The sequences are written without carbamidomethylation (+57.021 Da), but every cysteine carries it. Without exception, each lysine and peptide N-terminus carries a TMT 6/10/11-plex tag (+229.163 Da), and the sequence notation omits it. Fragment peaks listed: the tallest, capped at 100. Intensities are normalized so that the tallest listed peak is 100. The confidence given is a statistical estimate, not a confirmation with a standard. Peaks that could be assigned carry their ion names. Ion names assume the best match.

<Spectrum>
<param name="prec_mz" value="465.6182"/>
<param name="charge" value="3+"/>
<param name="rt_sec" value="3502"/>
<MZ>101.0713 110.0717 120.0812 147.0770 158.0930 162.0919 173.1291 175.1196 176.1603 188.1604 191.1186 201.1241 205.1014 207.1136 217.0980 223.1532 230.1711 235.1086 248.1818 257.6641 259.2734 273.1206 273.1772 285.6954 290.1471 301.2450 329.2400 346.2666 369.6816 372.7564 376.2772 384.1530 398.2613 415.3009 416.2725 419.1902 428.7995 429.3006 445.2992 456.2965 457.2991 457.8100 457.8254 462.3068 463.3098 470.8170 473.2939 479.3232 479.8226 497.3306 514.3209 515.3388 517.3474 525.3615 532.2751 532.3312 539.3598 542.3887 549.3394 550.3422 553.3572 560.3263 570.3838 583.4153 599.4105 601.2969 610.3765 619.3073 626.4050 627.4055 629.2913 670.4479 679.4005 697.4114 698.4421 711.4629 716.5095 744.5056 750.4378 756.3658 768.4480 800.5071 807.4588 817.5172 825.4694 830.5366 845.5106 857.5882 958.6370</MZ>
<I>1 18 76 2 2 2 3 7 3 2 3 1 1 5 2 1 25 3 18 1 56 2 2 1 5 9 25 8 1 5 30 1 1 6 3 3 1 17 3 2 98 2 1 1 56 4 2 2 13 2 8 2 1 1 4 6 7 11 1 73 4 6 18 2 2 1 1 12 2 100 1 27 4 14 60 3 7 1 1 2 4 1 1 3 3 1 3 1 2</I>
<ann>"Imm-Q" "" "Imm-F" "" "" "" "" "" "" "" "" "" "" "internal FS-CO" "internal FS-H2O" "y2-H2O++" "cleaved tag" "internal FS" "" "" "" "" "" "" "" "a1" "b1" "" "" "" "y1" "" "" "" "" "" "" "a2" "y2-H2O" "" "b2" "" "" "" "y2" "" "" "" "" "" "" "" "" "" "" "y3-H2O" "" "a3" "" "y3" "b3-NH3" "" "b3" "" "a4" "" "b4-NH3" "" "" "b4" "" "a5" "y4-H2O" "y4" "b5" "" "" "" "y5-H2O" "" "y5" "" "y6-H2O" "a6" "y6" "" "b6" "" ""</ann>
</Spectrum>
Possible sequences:
  VQIGAFSSK | very high, 99%
PTMs: only the fixed ones
Calculated mass: 1393.8335 Da
Mass error: -0.5 ppm
Intensity explained: 73%
Source protein: Sporulation-specific N-acetylmuramoyl-L-alanine amidase (cwlC, Q06320)
Position in protein: 224-232
Organism: Bacillus subtilis
Precursor neutral mass: 1393.833 Da

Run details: The specimen is from Bacillus subtilis PY79. The sample: strain: PY79; material: mature spores; extract: high pH reversed-phase peptide fraction; fraction: 7. Enzyme used for proteolysis: trypsin. The experiment used Orbitrap Fusion as its mass spectrometer.